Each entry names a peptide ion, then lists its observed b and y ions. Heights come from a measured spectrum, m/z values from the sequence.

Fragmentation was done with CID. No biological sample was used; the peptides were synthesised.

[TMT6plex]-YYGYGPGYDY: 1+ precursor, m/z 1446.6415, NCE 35
[
peak 556.30 / 120 "b2"
peak 613.32 / 160 "b3"
peak 614.25 / 50 "y5"
peak 671.27 / 40 "y6"
peak 776.38 / 350 "b4"
peak 833.40 / 330 "b5"
peak 834.33 / 30 "y7"
peak 891.35 / 20 "y8"
peak 930.46 / 10 "b6"
peak 987.48 / 90 "b7"
peak 1054.42 / 60 "y9"
peak 1150.54 / 220 "b8"
peak 1265.57 / 999 "b9"
]

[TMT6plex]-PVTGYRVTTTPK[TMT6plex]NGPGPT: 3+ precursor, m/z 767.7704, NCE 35
[
peak 217.12 / 10 "y2"
peak 371.19 / 100 "y4"
peak 426.29 / 60 "b2"
peak 428.21 / 30 "y5"
peak 452.27 / 60 "b6++"
peak 498.79 / 40 "y8++"
peak 501.80 / 10 "b7++"
peak 527.34 / 40 "b3"
peak 542.26 / 20 "y6"
peak 549.31 / 10 "y9++"
peak 552.32 / 10 "b8++"
peak 584.36 / 50 "b4"
peak 599.84 / 20 "y10++"
peak 650.36 / 60 "y11++"
peak 653.37 / 100 "b10++"
peak 699.89 / 50 "y12++"
peak 701.90 / 60 "b11++"
peak 747.42 / 999 "b5"
peak 859.48 / 60 "y14++"
peak 880.53 / 70 "b12++"
peak 887.99 / 90 "y15++"
peak 899.51 / 30 "y7"
peak 903.52 / 30 "b6"
peak 937.55 / 150 "b13++"
peak 938.51 / 160 "y16++"
peak 966.06 / 110 "b14++"
peak 988.04 / 70 "y17++"
peak 996.57 / 220 "y8"
peak 1002.59 / 10 "b7"
peak 1014.59 / 70 "b15++"
peak 1043.10 / 120 "b16++"
peak 1097.62 / 30 "y9"
peak 1198.66 / 20 "y10"
peak 1204.69 / 30 "b9"
peak 1299.71 / 20 "y11"
peak 1305.74 / 50 "b10"
peak 1398.78 / 10 "y12"
]

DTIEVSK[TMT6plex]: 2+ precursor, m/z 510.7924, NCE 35
[
peak 217.08 / 20 "b2"
peak 330.17 / 60 "b3"
peak 346.21 / 20 "y4++"
peak 376.28 / 390 "y1"
peak 402.76 / 150 "y5++"
peak 453.28 / 40 "y6++"
peak 459.21 / 300 "b4"
peak 463.31 / 999 "y2"
peak 558.28 / 589 "b5"
peak 562.38 / 380 "y3"
peak 645.31 / 200 "b6"
peak 691.42 / 270 "y4"
peak 804.50 / 20 "y5"
]

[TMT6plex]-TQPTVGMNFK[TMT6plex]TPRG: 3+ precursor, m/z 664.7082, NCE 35
[
peak 215.62 / 22 "y4++"
peak 329.19 / 99 "y3"
peak 331.22 / 154 "b1"
peak 394.25 / 33 "y5++"
peak 430.24 / 66 "y4"
peak 459.28 / 340 "b2"
peak 467.79 / 88 "y6++"
peak 524.81 / 99 "y7++"
peak 556.33 / 121 "b3"
peak 590.33 / 99 "y8++"
peak 618.84 / 220 "y9++"
peak 657.38 / 88 "b4"
peak 668.37 / 22 "y10++"
peak 718.90 / 44 "y11++"
peak 756.45 / 110 "b5"
peak 767.42 / 999 "y12++"
peak 781.94 / 362 "b10++"
peak 787.50 / 66 "y5"
peak 813.47 / 165 "b6"
peak 831.45 / 241 "y13++"
peak 832.47 / 351 "b11++"
peak 934.57 / 55 "y6"
peak 944.51 / 55 "b7"
peak 1048.61 / 66 "y7"
peak 1058.55 / 66 "b8"
peak 1179.65 / 22 "y8"
peak 1205.62 / 33 "b9"
peak 1236.67 / 66 "y9"
peak 1335.74 / 33 "y10"
peak 1436.79 / 11 "y11"
peak 1533.84 / 33 "y12"
]

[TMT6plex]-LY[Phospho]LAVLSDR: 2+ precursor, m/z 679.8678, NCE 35
[
peak 290.15 / 50 "y2"
peak 343.25 / 120 "b1"
peak 377.18 / 230 "y3"
peak 490.26 / 589 "y4"
peak 586.28 / 90 "b2"
peak 589.33 / 140 "y5"
peak 660.37 / 140 "y6"
peak 699.37 / 130 "b3"
peak 770.41 / 420 "b4"
peak 773.45 / 90 "y7"
peak 869.47 / 999 "b5"
peak 982.56 / 480 "b6"
peak 1016.48 / 140 "y8"
peak 1069.59 / 20 "b7"
peak 1184.62 / 639 "b8"
]

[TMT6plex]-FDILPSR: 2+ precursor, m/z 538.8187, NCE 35
[
peak 175.12 / 90 "y1"
peak 359.20 / 100 "y3"
peak 377.24 / 70 "b1"
peak 472.29 / 70 "y4"
peak 492.27 / 999 "b2"
peak 585.37 / 999 "y5"
peak 605.35 / 240 "b3"
peak 700.40 / 130 "y6"
peak 718.43 / 599 "b4"
peak 902.52 / 130 "b6"
]